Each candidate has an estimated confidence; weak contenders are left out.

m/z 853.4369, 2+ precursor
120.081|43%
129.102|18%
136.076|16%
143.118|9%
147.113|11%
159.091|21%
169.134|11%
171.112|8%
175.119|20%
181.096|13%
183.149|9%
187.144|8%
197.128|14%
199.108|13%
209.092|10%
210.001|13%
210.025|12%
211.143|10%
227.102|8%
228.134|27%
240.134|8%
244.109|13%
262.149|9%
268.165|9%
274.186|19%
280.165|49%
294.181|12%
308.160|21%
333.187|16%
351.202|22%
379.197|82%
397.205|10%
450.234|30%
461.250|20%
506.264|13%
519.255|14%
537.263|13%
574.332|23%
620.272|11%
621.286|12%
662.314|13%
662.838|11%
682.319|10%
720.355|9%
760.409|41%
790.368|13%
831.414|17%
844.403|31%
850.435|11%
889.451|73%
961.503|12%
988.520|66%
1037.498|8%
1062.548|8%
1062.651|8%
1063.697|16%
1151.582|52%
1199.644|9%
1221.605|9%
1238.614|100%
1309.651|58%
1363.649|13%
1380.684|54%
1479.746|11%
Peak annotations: y10+ = 1238.614, b4-H2O+ = 379.197, y7+ = 889.451, y8+ = 988.520, y11+ = 1309.651, y12+ = 1380.684, y9+ = 1151.582, y6+ = 760.409, b5-H2O+ = 450.234, y5+ = 574.332, imm. W = 159.091, b3-H2O+ = 308.160, y1+ = 175.119, y4+ = 461.250, imm. Y = 136.076, y3+ = 333.187, internal PV = 197.128, b6-H2O+ = 537.263, a2+ = 199.108, y12-NH3+ = 1363.649, internal PV-CO = 169.134, y13+ = 1479.746, b2-H2O+ = 209.092, b4+ = 397.205, internal VA-CO = 143.118, internal PVA = 268.165, y2+ = 262.149, b2+ = 227.102, internal VA = 171.112
Leading candidate: EPVAASYVEWLQASR (confidence 99%)
PTMs: none
Molecular formula: C77H116N20O24
Precursor error: +7.1 ppm
Species: Toxoplasma gondii

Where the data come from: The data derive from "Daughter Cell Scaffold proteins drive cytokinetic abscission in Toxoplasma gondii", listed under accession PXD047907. Sampled organism(s): Toxoplasma gondii GT1. Recorded for this sample: material: tachyzoites. Proteins were subjected to digestion with trypsin. MS used: Q Exactive.